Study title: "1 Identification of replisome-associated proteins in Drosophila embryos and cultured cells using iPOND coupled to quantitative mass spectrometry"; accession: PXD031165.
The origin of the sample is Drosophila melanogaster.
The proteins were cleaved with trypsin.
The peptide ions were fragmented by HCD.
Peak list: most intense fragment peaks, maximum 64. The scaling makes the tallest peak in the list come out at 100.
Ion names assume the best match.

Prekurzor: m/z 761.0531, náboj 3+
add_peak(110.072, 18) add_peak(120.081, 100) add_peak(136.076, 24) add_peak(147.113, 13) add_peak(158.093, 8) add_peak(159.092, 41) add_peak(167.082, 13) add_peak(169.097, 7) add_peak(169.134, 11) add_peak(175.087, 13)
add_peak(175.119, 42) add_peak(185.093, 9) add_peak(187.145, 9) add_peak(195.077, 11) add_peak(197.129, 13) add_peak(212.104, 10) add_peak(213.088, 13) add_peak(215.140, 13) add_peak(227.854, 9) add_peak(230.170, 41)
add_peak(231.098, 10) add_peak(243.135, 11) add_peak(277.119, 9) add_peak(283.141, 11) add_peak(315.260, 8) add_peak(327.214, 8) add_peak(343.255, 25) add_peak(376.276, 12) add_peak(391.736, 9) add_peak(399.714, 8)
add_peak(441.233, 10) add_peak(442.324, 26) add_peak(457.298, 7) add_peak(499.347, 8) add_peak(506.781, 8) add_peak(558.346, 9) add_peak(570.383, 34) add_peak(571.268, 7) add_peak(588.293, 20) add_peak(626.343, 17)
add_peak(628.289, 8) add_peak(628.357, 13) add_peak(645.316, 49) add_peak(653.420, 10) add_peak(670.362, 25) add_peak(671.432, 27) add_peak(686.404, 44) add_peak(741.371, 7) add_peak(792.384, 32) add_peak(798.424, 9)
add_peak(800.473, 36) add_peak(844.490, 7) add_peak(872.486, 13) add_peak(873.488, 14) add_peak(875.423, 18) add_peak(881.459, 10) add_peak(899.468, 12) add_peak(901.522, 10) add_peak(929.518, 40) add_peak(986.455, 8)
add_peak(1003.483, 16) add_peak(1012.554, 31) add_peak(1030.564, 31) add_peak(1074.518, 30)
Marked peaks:
  120.081 Imm-F
  645.316 y6
  175.119 y1
  230.170 cleaved tag
  929.518 b6
  800.473 b5
  570.383 b3
  792.384 y7
  1030.564 b7
  1012.554 b7-18
  1074.518 y10-64
  671.432 b4
  442.324 b2
  343.255 b1
  588.293 y5
  875.423 y8-64
  1003.483 y9-64
  215.140 internal TL
  213.088 internal TE-18
  197.129 internal TL-18
  283.141 internal PGQ
  653.420 b4-18
  212.104 internal GPG
  901.522 a6
  231.098 internal TE
  187.145 internal TL-28
  628.289 y6-17
  315.260 a1
  158.093 y1-17
  571.268 y5-17
Interpretation: (tmt)-LVQTEETLAQM(ox)FGPGQMR
Chance of being right: 99%
Calculated mass: 2280.1445 Da
Error: -3.1 ppm
Explained intensity: 62%
Backbone bonds with an ion: 11 of 17
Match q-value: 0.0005
Observed mass: 2280.137 Da
Order not shown by the fragments: L8-M11, P14-M17